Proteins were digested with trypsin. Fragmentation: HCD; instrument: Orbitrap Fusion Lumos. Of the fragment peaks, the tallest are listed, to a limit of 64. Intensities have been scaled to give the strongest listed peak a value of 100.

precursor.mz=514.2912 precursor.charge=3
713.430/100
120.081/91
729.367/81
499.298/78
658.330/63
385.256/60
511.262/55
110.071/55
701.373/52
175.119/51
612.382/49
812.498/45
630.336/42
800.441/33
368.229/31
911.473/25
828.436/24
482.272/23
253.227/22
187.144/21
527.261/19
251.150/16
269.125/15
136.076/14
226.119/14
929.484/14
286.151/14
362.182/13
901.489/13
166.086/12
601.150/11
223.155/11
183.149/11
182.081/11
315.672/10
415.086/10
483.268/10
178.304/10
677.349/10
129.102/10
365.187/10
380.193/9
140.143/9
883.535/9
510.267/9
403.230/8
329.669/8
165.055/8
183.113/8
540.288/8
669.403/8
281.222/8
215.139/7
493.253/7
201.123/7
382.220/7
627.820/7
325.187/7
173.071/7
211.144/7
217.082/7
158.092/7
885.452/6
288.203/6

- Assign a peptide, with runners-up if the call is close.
  #1 ERPQFAVTLNPIR 99%

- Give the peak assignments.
  y6+: 713.430
imm. F: 120.081
b6+: 729.367
y4+: 499.298
b5+: 658.330
y3+: 385.256
b4+: 511.262
a6+: 701.373
y1+: 175.119
y5+: 612.382
y7+: 812.498
a5+: 630.336
a7+: 800.441
y3-NH3+: 368.229
b8-H2O+: 911.473
b7+: 828.436
y4-NH3+: 482.272
internal TL-CO: 187.144
b2-NH3+: 269.125
internal PQ: 226.119
b8+: 929.484
b2+: 286.151
a8+: 901.489
internal PI-CO: 183.149
a4+: 483.268
b6++: 365.187
y8+: 883.535
b5++: 329.669
internal VT-H2O: 183.113
internal TL: 215.139
b4-H2O+: 493.253
internal VT: 201.123
internal RPQ: 382.220
internal LNP: 325.187
internal PI: 211.144
y1-NH3+: 158.092
y2+: 288.203

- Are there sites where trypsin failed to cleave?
  No missed sites.

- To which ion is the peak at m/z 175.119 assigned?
  You are looking at y1+ at m/z 175.119, which corresponds to the last residue (R), charge 1+.

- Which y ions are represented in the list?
  y1, y2, y3, y4, y5, y6, y7 and y8.

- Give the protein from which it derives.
  Thrombospondin-like N-terminal domain-containing protein (O3P69_007548, A0AAW0V070), residues 143 to 155.